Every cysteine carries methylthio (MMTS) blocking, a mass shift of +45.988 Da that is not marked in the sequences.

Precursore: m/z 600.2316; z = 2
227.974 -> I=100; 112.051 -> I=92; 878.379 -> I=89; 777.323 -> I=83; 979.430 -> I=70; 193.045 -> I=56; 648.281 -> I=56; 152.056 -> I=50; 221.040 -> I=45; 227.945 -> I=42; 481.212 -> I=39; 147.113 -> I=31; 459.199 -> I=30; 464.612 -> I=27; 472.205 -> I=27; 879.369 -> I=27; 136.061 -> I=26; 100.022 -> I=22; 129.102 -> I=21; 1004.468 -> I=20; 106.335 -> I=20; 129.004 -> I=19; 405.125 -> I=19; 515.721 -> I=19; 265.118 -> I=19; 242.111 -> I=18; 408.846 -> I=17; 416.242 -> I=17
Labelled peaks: 147.113 [y1 +K]; 648.281 [y5]; 777.323 [y6 +E]; 878.379 [y7 +T]; 979.430 [y8 +T]; 221.040 [b2 +AC]; 129.102 [y1-H2O]; 481.212 [y8-H2O 2+]; 405.125 [b4-H2O]; 193.045 [a2]
ID: ACTTEEDQEK
Confidence: confident
Also possible: -
Formula: C45H74N12O22S2; Calculated mass: 1198.4482 Da; Explained intensity: 46%; From protein: GMP synthase [glutamine-hydrolyzing] (GMPS, P49915); Position in protein: 488-497; Neutral mass: 1198.449 Da

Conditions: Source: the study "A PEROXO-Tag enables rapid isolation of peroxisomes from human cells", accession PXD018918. Sample organism: Homo sapiens. The study introduces a peroxisome-targeted 3XHA epitope tag (PEROXO-Tag) and an anti-HA immunoprecipitation workflow for rapid isolation of peroxisomes from HEK293T cells, characterised by proteomics. Sample details: strain: HEK293T; material: whole-cell lysate; extract: none (whole-cell digest); pool: Control-PEROXO and HA-PEROXO cells combined, high pH fractionated. Protease for the digest: trypsin. Acquired on Q Exactive HF-X.